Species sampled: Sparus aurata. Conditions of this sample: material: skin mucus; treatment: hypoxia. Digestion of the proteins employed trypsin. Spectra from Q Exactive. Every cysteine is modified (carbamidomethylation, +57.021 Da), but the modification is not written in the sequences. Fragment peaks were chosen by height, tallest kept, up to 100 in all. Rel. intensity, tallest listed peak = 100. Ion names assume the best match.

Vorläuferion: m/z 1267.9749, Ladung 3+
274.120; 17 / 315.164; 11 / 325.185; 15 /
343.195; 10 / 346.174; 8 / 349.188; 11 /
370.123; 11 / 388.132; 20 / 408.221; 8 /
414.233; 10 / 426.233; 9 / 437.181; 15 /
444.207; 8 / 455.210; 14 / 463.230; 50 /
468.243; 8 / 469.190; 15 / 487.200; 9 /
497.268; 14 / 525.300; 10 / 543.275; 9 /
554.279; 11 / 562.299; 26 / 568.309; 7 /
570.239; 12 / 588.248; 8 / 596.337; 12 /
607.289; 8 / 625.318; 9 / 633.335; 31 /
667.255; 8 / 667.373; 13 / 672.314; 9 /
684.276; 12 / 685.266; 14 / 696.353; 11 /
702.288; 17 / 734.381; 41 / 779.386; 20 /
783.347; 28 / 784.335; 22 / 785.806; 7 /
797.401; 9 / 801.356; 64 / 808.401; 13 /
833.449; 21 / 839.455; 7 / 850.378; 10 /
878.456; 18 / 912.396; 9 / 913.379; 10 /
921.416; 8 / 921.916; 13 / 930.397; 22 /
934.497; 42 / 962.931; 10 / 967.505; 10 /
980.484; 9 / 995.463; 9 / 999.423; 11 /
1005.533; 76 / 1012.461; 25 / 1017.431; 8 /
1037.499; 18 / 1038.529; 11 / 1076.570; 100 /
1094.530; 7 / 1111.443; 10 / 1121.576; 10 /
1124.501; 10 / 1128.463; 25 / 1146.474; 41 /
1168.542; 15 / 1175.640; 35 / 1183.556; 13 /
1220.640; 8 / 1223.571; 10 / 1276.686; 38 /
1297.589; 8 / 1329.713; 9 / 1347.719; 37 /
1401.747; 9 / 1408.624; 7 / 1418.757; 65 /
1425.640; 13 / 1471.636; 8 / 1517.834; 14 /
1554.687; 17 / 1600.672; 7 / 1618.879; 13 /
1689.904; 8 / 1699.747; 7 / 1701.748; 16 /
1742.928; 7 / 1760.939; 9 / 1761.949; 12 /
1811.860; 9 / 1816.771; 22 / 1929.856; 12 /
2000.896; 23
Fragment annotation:
315.164  VTN internal
343.195  VAAT internal
349.188  y3
370.123  b3-H2O
388.132  b3
408.221  y8-H2O++
414.233  VTNV internal
444.207  EVTN internal
455.210  EPEV internal
463.230  y4
469.190  b4-H2O
487.200  b4
554.279  PEVEV internal
562.299  y5
570.239  b5-H2O
588.248  b5
625.318  PEVEVA internal
633.335  y6
684.276  b6-H2O
685.266  b6-NH3
702.288  b6
734.381  y7
783.347  b7-H2O
784.335  b7-NH3
801.356  b7
833.449  y8
912.396  b8-H2O
913.379  b8-NH3
930.397  b8
934.497  y9
999.423  b9-H2O
1005.533  y10
1017.431  b9
1076.570  y11
1128.463  b10-H2O
1146.474  b10
1175.640  y12
1276.686  y13
1329.713  y14-H2O
1347.719  y14
1418.757  y15
1471.636  b13
1517.834  y16
1600.672  b14
1618.879  y17
1689.904  y18
1699.747  b15
1742.928  y19-H2O
1760.939  y19
1761.949  y19 M+1
Call: EEEVTNVESEPEVEVAATVAATVAATVAATVTAVNMAK 0.99
Mods: none
Chemical formula: C161H269N41O62S
Calculated mass: 3800.8877 Da
Precursor error: +4.0 ppm
Matched intensity: 65%
Cleavages seen: 28 of 37
Protein: Eukaryotic translation initiation factor 4 gamma, 1a (EIF4G1, A0A671UT41)
Location: 450-487
Protein's organism: Sparus aurata
Likely also present: LCYVALDFEQEMGTAASSSSLEK [z=2] - b2 274.120, b3 437.181, b5 607.289, y8 808.401, y10 980.484, y11 1037.499, y12 1168.542, y13 1297.589, y14 1425.640, y15 1554.687, y16 1701.748, y17 1816.771, y18 1929.856, y19 2000.896